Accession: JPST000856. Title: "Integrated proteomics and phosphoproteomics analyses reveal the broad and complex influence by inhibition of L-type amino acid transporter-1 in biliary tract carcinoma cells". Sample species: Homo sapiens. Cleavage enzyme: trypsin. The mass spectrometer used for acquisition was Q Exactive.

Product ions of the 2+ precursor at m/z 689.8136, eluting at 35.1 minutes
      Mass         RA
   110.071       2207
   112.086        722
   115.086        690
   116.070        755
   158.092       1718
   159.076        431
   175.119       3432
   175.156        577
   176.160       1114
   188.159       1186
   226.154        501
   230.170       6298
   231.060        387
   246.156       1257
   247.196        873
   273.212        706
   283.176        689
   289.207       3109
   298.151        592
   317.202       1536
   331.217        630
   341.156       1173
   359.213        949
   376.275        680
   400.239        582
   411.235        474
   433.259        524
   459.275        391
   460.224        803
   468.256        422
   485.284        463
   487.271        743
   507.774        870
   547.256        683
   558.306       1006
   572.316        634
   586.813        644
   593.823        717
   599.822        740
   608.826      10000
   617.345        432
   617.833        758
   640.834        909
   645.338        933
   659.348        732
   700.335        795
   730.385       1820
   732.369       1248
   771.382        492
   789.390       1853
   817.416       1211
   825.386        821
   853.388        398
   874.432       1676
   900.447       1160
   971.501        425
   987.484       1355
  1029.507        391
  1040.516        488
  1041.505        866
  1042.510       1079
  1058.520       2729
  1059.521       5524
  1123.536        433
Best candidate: [TMT6plex]-SM[Oxidation]SASSGLS[Phospho]AR
Match probability: 50%
Alternative assignments: [TMT6plex]-SM[Oxidation]SASS[Phospho]GLSAR (45%); [TMT6plex]-SM[Oxidation]SAS[Phospho]SGLSAR (5%)
Taxon: Homo sapiens
Fragment annotation (top candidate): immonium R-NH3 = 112.09, y1-NH3 = 158.09, y1 = 175.12, tag ion = 230.17, y2 = 246.16, a1 = 289.21, b1 = 317.20, b2-CH4SO = 400.24, y5-H3PO4 = 485.28, b3-CH4SO = 487.27, b4-CH4SO = 558.31, y6-H3PO4 = 572.32, precursor-H3PO4++ = 640.83, b5-CH4SO = 645.34, y7-H3PO4 = 659.35, y8-H3PO4 = 730.39, b6-CH4SO = 732.37, b7-CH4SO = 789.39, y9-H3PO4 = 817.42, b7 = 853.39